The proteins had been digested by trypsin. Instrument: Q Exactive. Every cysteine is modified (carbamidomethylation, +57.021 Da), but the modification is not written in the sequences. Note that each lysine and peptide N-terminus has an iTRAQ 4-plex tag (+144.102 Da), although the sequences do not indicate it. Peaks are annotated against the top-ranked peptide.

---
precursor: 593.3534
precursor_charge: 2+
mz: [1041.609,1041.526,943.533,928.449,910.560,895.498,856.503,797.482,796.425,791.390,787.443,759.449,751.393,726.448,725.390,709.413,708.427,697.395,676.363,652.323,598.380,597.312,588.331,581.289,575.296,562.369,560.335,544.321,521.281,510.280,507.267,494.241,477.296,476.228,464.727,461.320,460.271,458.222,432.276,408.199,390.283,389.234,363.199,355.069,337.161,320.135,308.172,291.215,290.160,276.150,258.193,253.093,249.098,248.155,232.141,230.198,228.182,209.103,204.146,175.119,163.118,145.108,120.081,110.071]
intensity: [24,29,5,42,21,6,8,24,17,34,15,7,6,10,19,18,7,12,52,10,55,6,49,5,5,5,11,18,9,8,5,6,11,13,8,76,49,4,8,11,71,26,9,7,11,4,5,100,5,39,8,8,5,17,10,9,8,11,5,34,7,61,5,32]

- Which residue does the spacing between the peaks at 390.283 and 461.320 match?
  The interval measures 71.037 and matches alanine (A), residue mass 71.037.

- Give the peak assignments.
  291.215	y1 +K
390.283	y2 +V
461.320	y3 +A
598.380	y4 +H
797.482	y6 +AQ
910.560	y7 +L
276.150	b1 +M
389.234	b2 +L
460.271	b3 +A
588.331	b4 +Q
725.390	b5 +H
363.199	b5(2+)
796.425	b6 +A
895.498	b7 +V
709.413	y5-NH3
248.155	a1
432.276	a3
560.335	a4
697.395	a5
209.103	HA internal
308.172	HAV internal
337.161	AQH internal
408.199	AQHA internal
110.071	imm H
145.108	whole tag

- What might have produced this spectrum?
  MLAQHAVK
Probability correct: 0.99
Close rivals: none close

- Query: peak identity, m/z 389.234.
  Peak m/z 389.234 -> b2: the first 2 residues (ML), charge 1+.

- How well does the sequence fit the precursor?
  Theoretical m/z 593.3544; mass error -1.8 ppm.